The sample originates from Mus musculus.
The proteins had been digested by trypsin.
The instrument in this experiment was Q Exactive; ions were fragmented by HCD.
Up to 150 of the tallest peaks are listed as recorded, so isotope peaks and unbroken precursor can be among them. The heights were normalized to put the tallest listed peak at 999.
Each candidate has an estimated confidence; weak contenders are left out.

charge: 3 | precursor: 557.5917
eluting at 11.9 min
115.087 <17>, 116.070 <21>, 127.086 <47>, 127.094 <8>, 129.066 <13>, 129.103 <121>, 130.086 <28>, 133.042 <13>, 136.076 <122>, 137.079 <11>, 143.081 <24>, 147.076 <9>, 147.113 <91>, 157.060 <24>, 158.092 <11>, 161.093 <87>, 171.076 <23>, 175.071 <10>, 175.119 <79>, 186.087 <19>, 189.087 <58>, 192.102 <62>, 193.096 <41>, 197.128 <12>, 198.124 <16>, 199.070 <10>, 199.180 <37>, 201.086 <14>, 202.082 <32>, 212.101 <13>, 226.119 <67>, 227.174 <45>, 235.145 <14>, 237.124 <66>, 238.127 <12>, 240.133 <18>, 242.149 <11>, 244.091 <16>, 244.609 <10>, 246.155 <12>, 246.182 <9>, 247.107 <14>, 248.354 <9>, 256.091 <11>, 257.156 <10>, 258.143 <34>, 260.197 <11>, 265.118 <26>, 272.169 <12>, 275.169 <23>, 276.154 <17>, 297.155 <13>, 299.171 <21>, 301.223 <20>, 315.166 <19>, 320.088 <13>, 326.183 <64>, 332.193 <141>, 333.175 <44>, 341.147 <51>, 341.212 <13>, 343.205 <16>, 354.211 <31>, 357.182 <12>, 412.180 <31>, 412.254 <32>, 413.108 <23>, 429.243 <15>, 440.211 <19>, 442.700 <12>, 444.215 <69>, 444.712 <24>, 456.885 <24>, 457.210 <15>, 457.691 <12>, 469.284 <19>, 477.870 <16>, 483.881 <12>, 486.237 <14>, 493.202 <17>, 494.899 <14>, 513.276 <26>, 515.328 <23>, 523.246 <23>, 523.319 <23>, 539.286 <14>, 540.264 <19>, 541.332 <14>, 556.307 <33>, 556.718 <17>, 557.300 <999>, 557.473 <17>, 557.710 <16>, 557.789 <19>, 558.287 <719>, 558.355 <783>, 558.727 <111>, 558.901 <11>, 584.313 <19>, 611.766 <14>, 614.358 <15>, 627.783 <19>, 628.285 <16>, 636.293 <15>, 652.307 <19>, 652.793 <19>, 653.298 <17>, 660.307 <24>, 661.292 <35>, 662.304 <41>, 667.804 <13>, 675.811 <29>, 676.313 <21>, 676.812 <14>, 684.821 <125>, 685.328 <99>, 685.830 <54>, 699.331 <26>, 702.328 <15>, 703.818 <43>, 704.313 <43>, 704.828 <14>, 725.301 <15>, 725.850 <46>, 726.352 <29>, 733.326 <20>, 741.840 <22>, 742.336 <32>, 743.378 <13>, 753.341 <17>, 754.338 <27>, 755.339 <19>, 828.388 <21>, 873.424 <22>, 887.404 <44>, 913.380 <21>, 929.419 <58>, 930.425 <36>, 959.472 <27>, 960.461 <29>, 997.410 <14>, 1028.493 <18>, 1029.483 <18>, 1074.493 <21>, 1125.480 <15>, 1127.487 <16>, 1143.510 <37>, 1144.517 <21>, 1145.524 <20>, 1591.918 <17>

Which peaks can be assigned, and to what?
147.113 y1, 469.284 y4, 235.145 y4^2+, 584.313 y5, 699.331 y6, 828.388 y7, 929.419 y8, 1028.493 y9, 1143.510 y10, 636.293 y11^2+, 684.821 y12^2+, 456.885 y12^3+, 741.840 y13^2+, 494.899 y13^3+, 189.087 b2, 742.336 b7, 129.103 y1-18, 130.086 y1-17, 198.124 y3-17^2+, 627.783 y11-17^2+, 675.811 y12-18^2+, 733.326 y13-17^2+, 171.076 b2-18, 725.301 b7-17, 161.093 a2, 440.211 internal PQDV, 628.285 y11-17^2+ 13C, 676.313 y12-18^2+ 13C, 676.812 y12-18^2+ 13C2, 685.328 y12^2+ 13C, 685.830 y12^2+ 13C2, 930.425 y8 13C, 1144.517 y10 13C, 1145.524 y10 13C2

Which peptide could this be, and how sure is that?
TSNPQDVTEDDGHKK (firm, 99%)